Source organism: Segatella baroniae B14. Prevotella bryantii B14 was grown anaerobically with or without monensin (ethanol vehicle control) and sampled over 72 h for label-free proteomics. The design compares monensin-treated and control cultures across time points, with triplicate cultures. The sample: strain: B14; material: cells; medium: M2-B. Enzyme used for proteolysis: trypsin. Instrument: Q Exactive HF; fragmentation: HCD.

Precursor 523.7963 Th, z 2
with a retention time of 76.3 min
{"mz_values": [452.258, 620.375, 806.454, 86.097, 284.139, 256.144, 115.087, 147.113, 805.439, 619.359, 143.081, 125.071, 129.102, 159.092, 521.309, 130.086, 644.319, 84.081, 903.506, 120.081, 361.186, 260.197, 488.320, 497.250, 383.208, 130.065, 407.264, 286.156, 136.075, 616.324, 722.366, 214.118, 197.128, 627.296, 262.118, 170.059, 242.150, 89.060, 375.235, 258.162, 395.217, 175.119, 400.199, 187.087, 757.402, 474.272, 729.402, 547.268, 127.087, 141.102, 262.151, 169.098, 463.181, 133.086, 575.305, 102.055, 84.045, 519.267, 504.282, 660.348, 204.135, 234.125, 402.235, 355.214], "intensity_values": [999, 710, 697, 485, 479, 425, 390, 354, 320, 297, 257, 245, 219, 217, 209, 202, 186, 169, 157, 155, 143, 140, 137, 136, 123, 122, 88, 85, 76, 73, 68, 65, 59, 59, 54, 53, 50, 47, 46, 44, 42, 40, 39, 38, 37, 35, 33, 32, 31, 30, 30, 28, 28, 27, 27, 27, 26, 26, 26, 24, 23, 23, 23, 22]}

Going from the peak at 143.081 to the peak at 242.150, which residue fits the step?
The residue matching the gap of 99.069 is valine (V), residue mass 99.068.

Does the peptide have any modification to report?
The answer is no.

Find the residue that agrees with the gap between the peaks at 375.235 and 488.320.
Gap of 113.085 observed, consistent with residue mass 113.084 for leucine or isoleucine (L/I).

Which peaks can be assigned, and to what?
175.119 y1; 262.151 y2; 375.235 y3; 488.320 y4; 619.359 y5; 805.439 y6; 143.081 b2; 242.150 b3; 125.071 b2-H2O; 115.087 a2; 86.097 immonium L/I; 159.092 immonium W

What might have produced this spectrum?
AAVWMLLSR
Est. probability: 0.95
Probable second peptide in the scan: AAPWVNFLK (2+), giving 147.113 y1; 260.197 y2; 407.264 y3; 521.309 y4; 620.375 y5; 806.454 y6; 903.506 y7